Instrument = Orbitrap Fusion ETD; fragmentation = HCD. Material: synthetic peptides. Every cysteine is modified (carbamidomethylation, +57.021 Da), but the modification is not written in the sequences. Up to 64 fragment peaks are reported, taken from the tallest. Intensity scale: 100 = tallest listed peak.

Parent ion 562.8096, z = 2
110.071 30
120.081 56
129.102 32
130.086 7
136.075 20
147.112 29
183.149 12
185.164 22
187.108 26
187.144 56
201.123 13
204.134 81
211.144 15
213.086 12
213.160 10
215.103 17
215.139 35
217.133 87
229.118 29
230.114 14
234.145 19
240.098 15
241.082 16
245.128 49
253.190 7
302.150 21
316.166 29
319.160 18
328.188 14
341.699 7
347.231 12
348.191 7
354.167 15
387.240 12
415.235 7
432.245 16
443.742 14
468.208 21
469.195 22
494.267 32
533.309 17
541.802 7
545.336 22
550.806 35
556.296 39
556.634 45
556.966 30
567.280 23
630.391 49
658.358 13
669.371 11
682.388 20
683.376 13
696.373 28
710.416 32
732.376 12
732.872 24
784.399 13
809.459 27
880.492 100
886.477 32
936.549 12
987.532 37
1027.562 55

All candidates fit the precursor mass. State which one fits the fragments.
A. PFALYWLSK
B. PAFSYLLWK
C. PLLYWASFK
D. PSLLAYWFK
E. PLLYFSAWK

Pick A, PFALYWLSK.

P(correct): 99%
Peak assignments: {"y7": 880.492, "a2": 217.133, "immonium F": 120.081, "y8": 1027.562, "b2": 245.128, "y1-H2O": 129.102, "y1": 147.112, "b3": 316.166, "y5": 696.373, "y6": 809.459, "immonium Y": 136.075, "y2": 234.145, "y4": 533.309, "y3": 347.231, "int(ALY)": 348.191, "y1-NH3": 130.086}